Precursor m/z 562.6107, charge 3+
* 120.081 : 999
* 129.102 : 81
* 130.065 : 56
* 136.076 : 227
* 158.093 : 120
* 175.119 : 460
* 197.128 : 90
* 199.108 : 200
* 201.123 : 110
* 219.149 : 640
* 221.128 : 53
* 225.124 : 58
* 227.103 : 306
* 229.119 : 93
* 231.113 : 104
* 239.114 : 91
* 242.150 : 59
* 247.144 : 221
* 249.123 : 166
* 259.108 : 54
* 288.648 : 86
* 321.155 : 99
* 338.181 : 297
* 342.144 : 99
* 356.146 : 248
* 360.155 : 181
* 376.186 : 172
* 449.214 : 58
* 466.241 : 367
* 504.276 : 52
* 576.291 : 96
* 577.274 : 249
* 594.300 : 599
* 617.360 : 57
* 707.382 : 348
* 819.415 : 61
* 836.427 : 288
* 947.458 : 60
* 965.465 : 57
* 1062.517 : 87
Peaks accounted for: 120.081 = imm. F; 136.076 = imm. Y; 158.093 = y1-NH3; 175.119 = y1; 199.108 = internal TP; 201.123 = internal VE-CO; 219.149 = a2; 221.128 = internal FT-CO; 227.103 = internal PE; 229.119 = internal VE; 231.113 = internal FT-H2O; 242.150 = internal LQ; 247.144 = b2; 249.123 = internal FT; 321.155 = y2-NH3; 338.181 = y2; 356.146 = internal PEE; 376.186 = b3; 449.214 = y3-NH3; 466.241 = y3; 576.291 = y4-H2O; 577.274 = y4-NH3; 594.300 = y4; 707.382 = y5; 836.427 = y6; 947.458 = y7-H2O; 965.465 = y7; 1062.517 = y8
Match: FVEFTPEELQQYR
Match probability: 99%
Competing matches: n/a
Modifications: none | Matched intensity: 88% | Backbone bonds with an ion: 10 of 12 | Protein: Iron-sulfur cluster carrier protein (BG04_2446, A0A0B6AK71) | Taxon: Priestia megaterium | Measured neutral mass: 1684.810 Da | Residues whose order the peaks leave open: F1-V2, F4-T5

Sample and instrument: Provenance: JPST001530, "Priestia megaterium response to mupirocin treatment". The sample was prepared from Priestia megaterium NBRC 15308 = ATCC 14581. Conditions of this sample: strain: NBRC 15308 (ATCC 14581). The sample was digested using trypsin. MS used: Q Exactive.